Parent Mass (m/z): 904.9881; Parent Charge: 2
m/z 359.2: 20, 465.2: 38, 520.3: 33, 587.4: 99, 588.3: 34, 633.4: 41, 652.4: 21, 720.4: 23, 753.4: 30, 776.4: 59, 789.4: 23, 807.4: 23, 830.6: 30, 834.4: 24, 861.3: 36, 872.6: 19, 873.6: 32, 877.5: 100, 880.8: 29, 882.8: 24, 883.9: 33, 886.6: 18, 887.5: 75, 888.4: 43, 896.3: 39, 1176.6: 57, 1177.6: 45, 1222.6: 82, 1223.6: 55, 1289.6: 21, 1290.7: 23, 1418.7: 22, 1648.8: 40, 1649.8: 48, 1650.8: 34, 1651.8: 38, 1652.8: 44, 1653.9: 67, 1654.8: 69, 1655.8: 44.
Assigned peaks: 359.2 = y3 +ALR | 587.4 = y5 +VE | 1176.6 = y11 | 1289.6 = y12 +I | 520.3 = b2 +(tmtpro)-SQ | 633.4 = b3 +I | 720.4 = b4 +S | 807.4 = b5 +S | 1222.6 = b9 | 789.4 = y7 or b5-H2O | 896.3 = precursor-H2O++ | 588.3 = y5 isotope | 1177.6 = y11 isotope | 1223.6 = b9 isotope
Proposed sequence: (tmtpro)-SQISSVNSDVEALR [99%]
Modified residues: a TMTpro tag on the N-terminus
Elemental formula: C69[13C]7H130N20[15N]2O28
Theoretical neutral mass: 1807.9600 Da
Bond coverage: 6 of 13
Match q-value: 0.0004
Precursor neutral mass: 1807.962 Da
Order not fixed by the main ion series: S1-Q2, V6-D9, V10-E11, A12-R14

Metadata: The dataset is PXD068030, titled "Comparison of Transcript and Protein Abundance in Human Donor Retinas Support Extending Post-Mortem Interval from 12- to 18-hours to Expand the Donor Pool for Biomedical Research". Sample organism: Homo sapiens. The sample: material: retina (macular punch inferior to fovea); mixed in multiplex: post-mortem interval 12 h and 18 h, 7 donors; fraction: high pH fraction 20% acetonitrile. Protein cleavage by trypsin. These are CID spectra acquired on Orbitrap Eclipse. Fragment m/z values are accurate only to about 0.5.